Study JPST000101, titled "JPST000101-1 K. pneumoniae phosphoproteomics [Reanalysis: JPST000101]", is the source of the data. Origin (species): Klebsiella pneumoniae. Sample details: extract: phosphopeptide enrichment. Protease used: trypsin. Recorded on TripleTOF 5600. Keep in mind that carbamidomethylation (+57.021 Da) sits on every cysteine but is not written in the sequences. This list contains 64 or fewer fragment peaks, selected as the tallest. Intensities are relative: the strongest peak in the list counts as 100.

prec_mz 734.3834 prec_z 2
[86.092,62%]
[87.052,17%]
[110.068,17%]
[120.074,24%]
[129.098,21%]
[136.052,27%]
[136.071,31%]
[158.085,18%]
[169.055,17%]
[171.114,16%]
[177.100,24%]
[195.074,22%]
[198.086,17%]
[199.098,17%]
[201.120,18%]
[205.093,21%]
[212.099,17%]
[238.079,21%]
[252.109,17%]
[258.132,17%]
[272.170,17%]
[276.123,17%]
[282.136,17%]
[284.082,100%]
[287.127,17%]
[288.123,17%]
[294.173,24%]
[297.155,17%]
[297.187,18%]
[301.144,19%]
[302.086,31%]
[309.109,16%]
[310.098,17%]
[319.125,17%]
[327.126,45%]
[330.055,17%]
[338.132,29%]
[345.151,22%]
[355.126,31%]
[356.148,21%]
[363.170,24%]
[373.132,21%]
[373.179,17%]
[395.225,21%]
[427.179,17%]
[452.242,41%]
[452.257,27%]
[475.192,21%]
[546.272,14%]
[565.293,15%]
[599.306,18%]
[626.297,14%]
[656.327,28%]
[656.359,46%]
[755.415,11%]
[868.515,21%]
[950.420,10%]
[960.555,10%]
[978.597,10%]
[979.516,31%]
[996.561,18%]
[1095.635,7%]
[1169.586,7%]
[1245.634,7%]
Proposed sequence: EGDAVQLVGFGTFK (90%)
Formula: C67H102N16O21; Theoretical neutral mass: 1466.7405 Da; Explained intensity: 15%; Backbone bonds with an ion: 7 of 13; Protein match: DNA-binding protein HU-alpha (hupA, A0A927D8S4); Residues: 38-51; Species: Klebsiella pneumoniae
Peak assignments:
y3 395.23
y4 452.26
y6 656.33
y7 755.42
y8 868.52
y9 996.56
y10 1095.64
b4 373.13
y9-NH3 979.52
b4-H2O 355.13